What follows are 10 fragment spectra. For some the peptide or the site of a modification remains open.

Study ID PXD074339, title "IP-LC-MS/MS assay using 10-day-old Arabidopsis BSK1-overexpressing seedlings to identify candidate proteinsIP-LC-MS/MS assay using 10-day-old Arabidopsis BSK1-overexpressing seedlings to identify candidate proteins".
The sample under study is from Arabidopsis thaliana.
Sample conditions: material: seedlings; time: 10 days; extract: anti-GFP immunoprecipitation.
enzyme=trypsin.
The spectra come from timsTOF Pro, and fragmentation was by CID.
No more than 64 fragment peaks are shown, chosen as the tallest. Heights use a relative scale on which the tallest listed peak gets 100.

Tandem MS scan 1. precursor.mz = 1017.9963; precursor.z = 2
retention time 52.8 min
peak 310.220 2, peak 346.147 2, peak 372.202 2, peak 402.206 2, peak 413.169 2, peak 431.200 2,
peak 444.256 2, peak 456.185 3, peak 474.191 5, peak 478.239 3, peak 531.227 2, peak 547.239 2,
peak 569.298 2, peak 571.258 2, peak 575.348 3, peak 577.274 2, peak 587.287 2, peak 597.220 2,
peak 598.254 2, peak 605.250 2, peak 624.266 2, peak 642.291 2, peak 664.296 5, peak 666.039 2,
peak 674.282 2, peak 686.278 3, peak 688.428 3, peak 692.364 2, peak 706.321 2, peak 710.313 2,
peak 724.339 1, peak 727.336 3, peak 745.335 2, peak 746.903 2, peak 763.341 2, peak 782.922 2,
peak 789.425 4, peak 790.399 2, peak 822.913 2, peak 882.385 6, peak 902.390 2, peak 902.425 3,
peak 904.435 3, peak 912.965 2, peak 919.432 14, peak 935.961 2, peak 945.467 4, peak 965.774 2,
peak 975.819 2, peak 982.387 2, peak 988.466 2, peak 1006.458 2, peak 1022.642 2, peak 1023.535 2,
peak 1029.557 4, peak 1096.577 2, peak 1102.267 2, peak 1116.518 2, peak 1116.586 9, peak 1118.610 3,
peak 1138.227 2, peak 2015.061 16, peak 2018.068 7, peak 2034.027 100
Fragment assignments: {"575.348": "y_5", "688.428": "y_6", "1029.557": "y_9", "1116.586": "y_10", "919.432": "b_9", "1006.458": "b_10", "444.256": "y_4-H2O", "902.425": "y_16-H2O^2", "674.282": "b_7-H2O", "902.390": "b_9-NH3", "988.466": "b_10-H2O"}
Leading candidate: GVGESDFNISPDEIIESVK
Assignment confidence: 0.60
Could also be: something unlisted (0.40)
Precursor neutral mass: 2033.978 Da

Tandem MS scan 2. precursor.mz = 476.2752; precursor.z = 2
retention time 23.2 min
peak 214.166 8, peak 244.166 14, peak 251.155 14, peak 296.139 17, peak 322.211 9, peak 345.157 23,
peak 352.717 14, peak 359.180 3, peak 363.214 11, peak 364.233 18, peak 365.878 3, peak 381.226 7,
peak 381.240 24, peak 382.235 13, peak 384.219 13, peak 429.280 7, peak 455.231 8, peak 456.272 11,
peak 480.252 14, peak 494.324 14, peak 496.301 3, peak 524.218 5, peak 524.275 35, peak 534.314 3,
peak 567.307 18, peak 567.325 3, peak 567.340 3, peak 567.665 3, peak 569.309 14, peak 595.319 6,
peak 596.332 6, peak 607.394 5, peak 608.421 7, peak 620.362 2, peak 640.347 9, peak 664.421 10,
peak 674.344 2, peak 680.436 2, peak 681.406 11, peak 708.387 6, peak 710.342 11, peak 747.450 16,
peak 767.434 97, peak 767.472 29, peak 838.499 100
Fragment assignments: {"244.166": "y_2", "381.226": "y_3", "607.394": "y_5", "767.434": "y_6", "384.219": "y_6^2", "345.157": "b_3", "708.387": "b_6", "363.214": "y_3-H2O", "364.233": "LLH internal"}
Leading candidate: LAC[Carbamidomethyl]LLHPK
Assignment confidence: 0.90
Formula: C43H74N12O10S | Explained intensity: 30% | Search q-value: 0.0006 | Precursor neutral mass: 950.536 Da | Stretches of unproven order: L1-A2, P7-K8

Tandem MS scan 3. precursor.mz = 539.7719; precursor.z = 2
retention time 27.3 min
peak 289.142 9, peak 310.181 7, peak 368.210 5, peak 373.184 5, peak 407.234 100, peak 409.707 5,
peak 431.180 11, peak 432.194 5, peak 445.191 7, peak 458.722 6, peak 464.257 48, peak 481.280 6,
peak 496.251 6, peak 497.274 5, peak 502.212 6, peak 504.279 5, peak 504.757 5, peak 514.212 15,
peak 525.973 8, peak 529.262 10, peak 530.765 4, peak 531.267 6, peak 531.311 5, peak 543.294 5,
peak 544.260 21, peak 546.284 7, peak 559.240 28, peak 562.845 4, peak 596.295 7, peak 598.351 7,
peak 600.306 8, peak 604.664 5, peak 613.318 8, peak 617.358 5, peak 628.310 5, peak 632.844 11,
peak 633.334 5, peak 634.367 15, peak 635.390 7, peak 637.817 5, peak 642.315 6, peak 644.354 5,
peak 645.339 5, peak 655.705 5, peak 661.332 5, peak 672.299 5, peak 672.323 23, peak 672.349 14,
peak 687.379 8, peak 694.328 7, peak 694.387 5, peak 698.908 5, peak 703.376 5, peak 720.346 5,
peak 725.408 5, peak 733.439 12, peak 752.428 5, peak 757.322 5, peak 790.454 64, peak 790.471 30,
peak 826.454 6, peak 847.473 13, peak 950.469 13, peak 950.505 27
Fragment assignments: {"310.181": "y_2", "407.234": "y_3", "634.367": "y_5", "733.439": "y_6", "790.454": "y_7", "950.469": "y_8", "445.191": "b_4", "559.240": "b_5", "672.323": "b_6", "530.765": "p-H2O^2", "531.267": "p-NH3^2"}
Leading candidate: [Carbamidomethyl]-AC[Carbamidomethyl]GVNIPYK
Assignment confidence: 0.75
Could also be: something unlisted (0.25)
Precursor neutral mass: 1077.529 Da

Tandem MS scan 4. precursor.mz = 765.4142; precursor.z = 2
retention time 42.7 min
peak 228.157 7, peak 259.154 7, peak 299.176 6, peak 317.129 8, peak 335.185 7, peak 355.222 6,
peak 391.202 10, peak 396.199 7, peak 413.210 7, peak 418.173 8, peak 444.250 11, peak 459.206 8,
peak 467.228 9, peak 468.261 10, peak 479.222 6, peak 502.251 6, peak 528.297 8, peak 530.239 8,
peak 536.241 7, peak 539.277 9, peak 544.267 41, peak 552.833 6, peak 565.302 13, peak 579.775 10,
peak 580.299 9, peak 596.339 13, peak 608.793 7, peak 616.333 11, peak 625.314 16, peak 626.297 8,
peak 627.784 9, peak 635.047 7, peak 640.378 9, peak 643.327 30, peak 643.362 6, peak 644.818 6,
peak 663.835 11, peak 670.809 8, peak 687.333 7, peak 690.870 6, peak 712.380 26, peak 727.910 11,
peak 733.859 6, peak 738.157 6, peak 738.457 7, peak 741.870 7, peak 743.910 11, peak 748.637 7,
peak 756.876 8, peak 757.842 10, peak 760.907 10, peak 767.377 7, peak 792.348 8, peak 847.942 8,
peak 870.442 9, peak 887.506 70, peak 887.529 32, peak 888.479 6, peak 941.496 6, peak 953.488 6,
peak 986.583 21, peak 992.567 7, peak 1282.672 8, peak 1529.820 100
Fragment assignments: {"887.506": "y_7", "444.250": "y_7^2", "986.583": "y_8", "616.333": "y_10^2", "299.176": "b_3", "413.210": "b_4", "544.267": "b_5", "643.327": "b_6", "625.314": "b_6-H2O", "626.297": "b_6-NH3", "1529.820": "p", "317.129": "ANM internal"}
Leading candidate: NIANMVPPFDK[Carbamidomethyl]VK
Assignment confidence: 0.25
Could also be: NIANMVPPFD[Carbamidomethyl]KVK (0.10); something unlisted (0.65)
The fragments leave the site open.
Precursor neutral mass: 1528.814 Da

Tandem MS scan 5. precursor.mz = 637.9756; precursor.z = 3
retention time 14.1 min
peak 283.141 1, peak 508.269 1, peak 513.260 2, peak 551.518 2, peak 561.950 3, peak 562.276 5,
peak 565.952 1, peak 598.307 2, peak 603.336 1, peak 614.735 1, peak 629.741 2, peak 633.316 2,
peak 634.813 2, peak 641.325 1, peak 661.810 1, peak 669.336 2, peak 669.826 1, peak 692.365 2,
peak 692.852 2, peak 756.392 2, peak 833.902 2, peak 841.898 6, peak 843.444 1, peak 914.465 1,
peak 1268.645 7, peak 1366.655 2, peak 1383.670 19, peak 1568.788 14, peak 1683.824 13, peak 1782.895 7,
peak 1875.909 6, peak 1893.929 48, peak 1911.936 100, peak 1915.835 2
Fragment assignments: {"513.260": "y_4", "641.325": "y_5", "1268.645": "y_10", "634.813": "y_10^2", "1383.670": "y_11", "756.392": "y_12^2", "1568.788": "y_13", "1683.824": "y_14", "1782.895": "y_15", "1366.655": "y_11-NH3", "833.902": "y_14-NH3^2", "1911.936": "p"}
Leading candidate: EVDGKN[Deamidated]GWRVEQSHNR
Assignment confidence: 0.90
Formula: C79H122N28O28 | Explained intensity: 65% | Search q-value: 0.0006 | Precursor neutral mass: 1910.905 Da | Stretches of unproven order: G7-E11, S13-R16

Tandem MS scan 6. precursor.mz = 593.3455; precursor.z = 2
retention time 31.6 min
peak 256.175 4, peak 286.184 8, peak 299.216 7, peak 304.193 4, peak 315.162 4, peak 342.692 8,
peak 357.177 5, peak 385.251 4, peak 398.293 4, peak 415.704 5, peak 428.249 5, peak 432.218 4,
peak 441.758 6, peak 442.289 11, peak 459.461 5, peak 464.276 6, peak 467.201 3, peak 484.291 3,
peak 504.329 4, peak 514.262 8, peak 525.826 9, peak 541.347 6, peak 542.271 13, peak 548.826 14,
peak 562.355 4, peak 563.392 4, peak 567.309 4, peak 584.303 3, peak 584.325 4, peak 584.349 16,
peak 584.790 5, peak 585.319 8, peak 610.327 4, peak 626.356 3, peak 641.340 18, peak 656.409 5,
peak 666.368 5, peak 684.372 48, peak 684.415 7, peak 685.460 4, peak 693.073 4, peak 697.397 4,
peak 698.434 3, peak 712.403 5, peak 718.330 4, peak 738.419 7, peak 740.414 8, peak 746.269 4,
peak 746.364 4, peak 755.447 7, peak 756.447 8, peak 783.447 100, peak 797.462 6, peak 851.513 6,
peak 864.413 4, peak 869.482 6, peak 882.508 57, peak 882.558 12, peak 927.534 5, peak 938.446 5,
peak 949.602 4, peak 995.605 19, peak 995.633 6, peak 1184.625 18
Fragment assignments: {"304.193": "y_3", "428.249": "b_3", "684.372": "b_7", "342.692": "b_7^2", "783.447": "b_8", "882.508": "b_9", "441.758": "b_9^2", "995.605": "b_10", "548.826": "b_11^2", "385.251": "y_4-H2O", "869.482": "y_10-H2O", "666.368": "b_7-H2O", "755.447": "a_8", "584.349": "p-H2O^2"}
Leading candidate: [Carbamidomethyl]-IKEAGGAVVLTA
Assignment confidence: 0.60
Could also be: IK[Carbamidomethyl]EAGGAVVLTA (0.10); something unlisted (0.30)
The fragments leave the site open.
Precursor neutral mass: 1184.676 Da

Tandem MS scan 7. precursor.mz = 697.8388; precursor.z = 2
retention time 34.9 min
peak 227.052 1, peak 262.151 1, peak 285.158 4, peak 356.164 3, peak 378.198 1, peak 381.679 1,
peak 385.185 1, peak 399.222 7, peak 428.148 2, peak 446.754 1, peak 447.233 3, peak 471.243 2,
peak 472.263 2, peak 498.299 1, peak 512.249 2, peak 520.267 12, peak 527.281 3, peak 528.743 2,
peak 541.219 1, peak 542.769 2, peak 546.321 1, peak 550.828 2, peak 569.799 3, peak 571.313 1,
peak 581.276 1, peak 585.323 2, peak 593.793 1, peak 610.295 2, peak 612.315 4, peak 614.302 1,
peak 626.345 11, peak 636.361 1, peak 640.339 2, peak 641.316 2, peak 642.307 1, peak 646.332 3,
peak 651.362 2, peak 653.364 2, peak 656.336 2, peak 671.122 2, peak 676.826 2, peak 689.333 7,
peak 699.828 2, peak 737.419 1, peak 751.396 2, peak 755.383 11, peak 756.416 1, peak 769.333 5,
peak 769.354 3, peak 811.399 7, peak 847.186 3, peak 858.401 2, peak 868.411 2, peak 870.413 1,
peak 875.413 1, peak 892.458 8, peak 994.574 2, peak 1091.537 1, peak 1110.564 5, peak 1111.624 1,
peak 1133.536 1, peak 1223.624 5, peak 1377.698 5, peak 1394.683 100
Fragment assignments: {"262.151": "y_2", "399.222": "y_3", "527.281": "y_4", "626.345": "y_5", "755.383": "y_6", "378.198": "y_6^2", "892.458": "y_7", "520.267": "y_8^2", "569.799": "y_9^2", "356.164": "b_3", "769.333": "b_6", "868.411": "b_7", "1133.536": "b_9", "875.413": "y_7-NH3", "689.333": "p-NH3^2", "1394.683": "p"}
Leading candidate: C[Pyro-carbamidomethyl]IVFHEVQHSR
Assignment confidence: 0.60
Could also be: something unlisted (0.40)
Precursor neutral mass: 1393.663 Da

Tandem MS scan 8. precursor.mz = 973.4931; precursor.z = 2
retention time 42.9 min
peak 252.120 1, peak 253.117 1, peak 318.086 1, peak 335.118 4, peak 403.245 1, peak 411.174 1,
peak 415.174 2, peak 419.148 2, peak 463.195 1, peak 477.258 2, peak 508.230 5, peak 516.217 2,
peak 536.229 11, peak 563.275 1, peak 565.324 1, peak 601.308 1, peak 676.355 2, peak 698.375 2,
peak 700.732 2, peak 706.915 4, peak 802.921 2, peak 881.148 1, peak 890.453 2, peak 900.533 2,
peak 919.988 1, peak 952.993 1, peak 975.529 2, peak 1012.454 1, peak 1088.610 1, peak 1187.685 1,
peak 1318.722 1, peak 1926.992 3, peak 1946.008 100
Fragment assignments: {"676.355": "y_5", "890.453": "y_7", "415.174": "b_3", "516.217": "b_4"}
Leading candidate: [Carbamidomethyl]-GHYTIGKEIVDLC[Carbamidomethyl]LDR
Assignment confidence: 0.25
Could also be: GH[Carbamidomethyl]YTIGKEIVDLC[Carbamidomethyl]LDR (0.15); something unlisted (0.60)
The fragments leave the site open.
Precursor neutral mass: 1944.972 Da

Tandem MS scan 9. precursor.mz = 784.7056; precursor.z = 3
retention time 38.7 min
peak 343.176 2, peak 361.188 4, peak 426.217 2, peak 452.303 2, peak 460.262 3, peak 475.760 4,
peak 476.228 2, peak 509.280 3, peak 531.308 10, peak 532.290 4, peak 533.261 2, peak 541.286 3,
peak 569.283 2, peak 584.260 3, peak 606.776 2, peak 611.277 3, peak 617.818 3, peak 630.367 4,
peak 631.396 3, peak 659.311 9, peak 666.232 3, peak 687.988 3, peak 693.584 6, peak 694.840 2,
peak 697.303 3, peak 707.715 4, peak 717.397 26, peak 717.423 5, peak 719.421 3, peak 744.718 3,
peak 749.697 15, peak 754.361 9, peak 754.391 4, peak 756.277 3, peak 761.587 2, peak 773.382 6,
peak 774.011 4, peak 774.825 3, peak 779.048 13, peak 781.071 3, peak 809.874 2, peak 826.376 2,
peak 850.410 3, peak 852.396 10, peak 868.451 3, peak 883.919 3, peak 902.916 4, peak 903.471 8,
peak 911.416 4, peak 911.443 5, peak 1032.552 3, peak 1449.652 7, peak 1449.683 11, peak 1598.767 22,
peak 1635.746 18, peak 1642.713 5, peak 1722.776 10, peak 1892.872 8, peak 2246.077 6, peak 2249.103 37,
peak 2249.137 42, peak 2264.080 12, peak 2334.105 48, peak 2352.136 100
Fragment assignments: {"361.188": "y_3", "460.262": "y_4", "630.367": "y_6", "717.397": "y_7", "903.471": "y_8", "1598.767": "y_15", "754.361": "b_7", "426.217": "b_8^2", "1449.652": "b_14", "1635.746": "b_15", "1722.776": "b_16", "911.416": "b_17^2", "1892.872": "b_18", "343.176": "y_3-H2O", "659.311": "b_13-H2O^2", "809.874": "b_15-NH3^2", "902.916": "b_17-NH3^2", "779.048": "p-NH3^3", "2352.136": "p"}
Leading candidate: IGPGHYEPPN[Deamidated]GSQNWSVAVEGR
Assignment confidence: 0.70
Could also be: IGPGHYEPPNGSQN[Deamidated]WSVAVEGR (0.10); IGPGHYEPPNGSQ[Deamidated]NWSVAVEGR (0.05)
The fragments leave the site open.
Precursor neutral mass: 2351.095 Da

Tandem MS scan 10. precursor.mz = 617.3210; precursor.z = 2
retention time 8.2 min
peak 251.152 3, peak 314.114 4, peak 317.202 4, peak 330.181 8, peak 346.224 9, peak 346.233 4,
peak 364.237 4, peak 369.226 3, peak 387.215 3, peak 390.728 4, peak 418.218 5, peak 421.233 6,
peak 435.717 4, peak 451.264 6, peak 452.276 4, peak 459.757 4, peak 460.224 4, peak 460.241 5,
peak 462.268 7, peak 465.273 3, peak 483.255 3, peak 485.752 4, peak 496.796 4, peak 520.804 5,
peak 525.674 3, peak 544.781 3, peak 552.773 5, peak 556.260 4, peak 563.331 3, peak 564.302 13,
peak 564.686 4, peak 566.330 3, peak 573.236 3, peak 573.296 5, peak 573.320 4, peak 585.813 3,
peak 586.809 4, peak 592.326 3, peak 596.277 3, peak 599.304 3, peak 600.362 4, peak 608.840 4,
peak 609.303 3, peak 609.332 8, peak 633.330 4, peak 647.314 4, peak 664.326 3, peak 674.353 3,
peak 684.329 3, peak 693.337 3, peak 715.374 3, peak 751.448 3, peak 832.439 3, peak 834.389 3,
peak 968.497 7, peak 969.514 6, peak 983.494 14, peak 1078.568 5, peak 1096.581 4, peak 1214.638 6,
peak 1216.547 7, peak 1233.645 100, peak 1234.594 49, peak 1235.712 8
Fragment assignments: none
Leading candidate: unidentified
Precursor neutral mass: 1232.627 Da